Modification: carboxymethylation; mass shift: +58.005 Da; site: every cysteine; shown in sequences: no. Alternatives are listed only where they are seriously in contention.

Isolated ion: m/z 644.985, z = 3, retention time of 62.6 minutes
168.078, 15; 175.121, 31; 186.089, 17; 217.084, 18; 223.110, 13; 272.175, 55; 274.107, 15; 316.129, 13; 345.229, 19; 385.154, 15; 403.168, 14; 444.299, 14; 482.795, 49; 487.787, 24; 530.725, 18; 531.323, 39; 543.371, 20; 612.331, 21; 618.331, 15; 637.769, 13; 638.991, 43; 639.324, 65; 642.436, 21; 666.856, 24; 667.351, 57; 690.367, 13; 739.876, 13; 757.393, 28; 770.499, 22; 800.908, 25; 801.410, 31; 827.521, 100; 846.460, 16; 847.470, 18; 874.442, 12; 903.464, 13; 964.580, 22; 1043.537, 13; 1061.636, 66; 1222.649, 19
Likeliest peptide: QGFSYQCPHGQVVVAVR
ID confidence: firm
Runners-up: none
Formula: C85H129N25O25S
Bond coverage: 13 of 16
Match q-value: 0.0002
Measured neutral mass: 1931.933 Da
Residues the ladder does not order: Q1-G2, Y5-Q6, A15-V16
Marked peaks: 175.121 y1, 345.229 y3, 444.299 y4, 543.371 y5, 642.436 y6, 770.499 y7, 827.521 y8, 964.580 y9, 482.795 y9++, 1061.636 y10, 531.323 y10++, 1222.649 y11, 757.393 y13++, 800.908 y14++, 874.442 y15++, 186.089 b2, 667.351 y12-NH3++, 168.078 b2-H2O, 316.129 b3-NH3, 403.168 b4-NH3, 638.991 parent-H2O+++, 639.324 parent-NH3+++, 801.410 y14++ 13C

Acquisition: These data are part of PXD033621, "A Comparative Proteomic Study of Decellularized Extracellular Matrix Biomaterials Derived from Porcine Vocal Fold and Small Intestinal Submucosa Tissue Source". The sample under study is from Sus scrofa. The study compares the proteomes of decellularized extracellular matrix (dECM) biomaterials from two porcine tissue sources. Native vocal fold tissue, vocal fold dECM, and a commercial small intestinal submucosa dECM were each analysed in six runs. Experimental condition: material: small intestinal submucosa; treatment: decellularized (commercial). The peptides come from proteins digested with trypsin. What were the spectra measured on? Orbitrap Fusion.